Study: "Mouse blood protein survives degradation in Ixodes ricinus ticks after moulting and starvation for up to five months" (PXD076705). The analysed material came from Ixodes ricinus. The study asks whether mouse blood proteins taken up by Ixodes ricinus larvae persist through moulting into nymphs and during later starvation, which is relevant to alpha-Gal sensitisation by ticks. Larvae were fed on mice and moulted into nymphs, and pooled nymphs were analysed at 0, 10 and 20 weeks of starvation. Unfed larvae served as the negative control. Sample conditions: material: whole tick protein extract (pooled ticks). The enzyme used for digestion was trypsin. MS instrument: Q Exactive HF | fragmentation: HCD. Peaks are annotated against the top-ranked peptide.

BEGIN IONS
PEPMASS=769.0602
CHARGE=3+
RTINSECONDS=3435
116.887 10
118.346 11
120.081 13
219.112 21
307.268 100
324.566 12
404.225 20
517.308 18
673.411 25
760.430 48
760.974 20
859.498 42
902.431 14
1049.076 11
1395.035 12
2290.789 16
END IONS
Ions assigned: 404.225 y4 | 517.308 y5 | 760.430 y8 | 859.498 y9 | 219.112 b2 | 120.081 imm F
Peptide call: AFVEVNEEGTEAAVVSGVIGATR, 90%
Chemical formula: C99H161N27O36
Monoisotopic mass: 2304.1598 Da
Mass error: -0.4 ppm
Matched intensity: 41%
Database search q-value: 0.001
Taxon: Ixodes ricinus
Observed mass: 2304.159 Da
Order taken from the database: A1-F2, V3-V14, S16-V18, G20-R23